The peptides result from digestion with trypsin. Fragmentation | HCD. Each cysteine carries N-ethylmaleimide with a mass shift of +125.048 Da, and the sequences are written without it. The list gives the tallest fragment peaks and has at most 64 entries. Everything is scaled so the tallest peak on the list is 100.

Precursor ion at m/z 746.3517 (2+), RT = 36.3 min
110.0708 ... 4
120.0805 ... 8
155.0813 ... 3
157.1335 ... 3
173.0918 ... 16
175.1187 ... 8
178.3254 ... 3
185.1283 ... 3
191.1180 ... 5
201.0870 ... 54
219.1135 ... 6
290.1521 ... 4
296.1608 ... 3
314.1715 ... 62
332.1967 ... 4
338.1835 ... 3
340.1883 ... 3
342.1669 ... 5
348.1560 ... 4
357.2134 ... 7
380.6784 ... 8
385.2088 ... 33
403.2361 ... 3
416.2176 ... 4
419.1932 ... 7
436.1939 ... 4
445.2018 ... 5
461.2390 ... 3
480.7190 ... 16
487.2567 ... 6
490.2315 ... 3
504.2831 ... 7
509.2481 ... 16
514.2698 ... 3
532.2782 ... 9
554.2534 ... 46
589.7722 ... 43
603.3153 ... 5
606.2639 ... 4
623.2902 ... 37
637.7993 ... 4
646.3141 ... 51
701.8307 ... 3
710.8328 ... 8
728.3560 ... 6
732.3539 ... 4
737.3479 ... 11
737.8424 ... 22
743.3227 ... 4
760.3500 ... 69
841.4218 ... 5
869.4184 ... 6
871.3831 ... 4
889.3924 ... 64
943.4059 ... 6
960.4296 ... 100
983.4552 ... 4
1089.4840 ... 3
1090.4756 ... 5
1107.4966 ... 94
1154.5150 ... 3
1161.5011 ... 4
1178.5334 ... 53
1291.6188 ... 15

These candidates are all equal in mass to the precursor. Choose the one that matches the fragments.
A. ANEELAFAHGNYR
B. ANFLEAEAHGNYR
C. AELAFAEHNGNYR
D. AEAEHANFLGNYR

Choice C, AELAFAEHNGNYR. The b and y ions that match come to 7 for A, 7 for B, 26 for C and 10 for D.

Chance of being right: 0.99
Annotated peaks: 175.1187 (y1); 338.1835 (y2); 509.2481 (y4); 623.2902 (y5); 760.3500 (y6); 380.6784 (y6^2); 889.3924 (y7); 445.2018 (y7^2); 960.4296 (y8); 480.7190 (y8^2); 1107.4966 (y9); 554.2534 (y9^2); 1178.5334 (y10); 589.7722 (y10^2); 1291.6188 (y11); 646.3141 (y11^2); 710.8328 (y12^2); 201.0870 (b2); 314.1715 (b3); 385.2088 (b4); 532.2782 (b5); 603.3153 (b6); 732.3539 (b7); 869.4184 (b8); 983.4552 (b9); 1154.5150 (b11); 606.2639 (y5-NH3); 743.3227 (y6-NH3); 871.3831 (y7-H2O); 436.1939 (y7-H2O^2); 943.4059 (y8-NH3); 1089.4840 (y9-H2O); 1090.4756 (y9-NH3); 1161.5011 (y10-NH3); 637.7993 (y11-NH3^2); 701.8307 (y12-H2O^2); 296.1608 (b3-H2O); 514.2698 (b5-H2O); 173.0918 (a2); 357.2134 (a4); 504.2831 (a5); 841.4218 (a8); 737.3479 (precursor-H2O^2); 737.8424 (precursor-NH3^2); 157.1335 (int LA-CO); 185.1283 (int LA); 191.1180 (int AF-CO); 219.1135 (int AF); 290.1521 (int AFA); 332.1967 (int LAF); 348.1560 (int FAE); 403.2361 (int LAFA); 419.1932 (int AFAE); 461.2390 (int ELAF); 110.0708 (imm. H); 120.0805 (imm. F)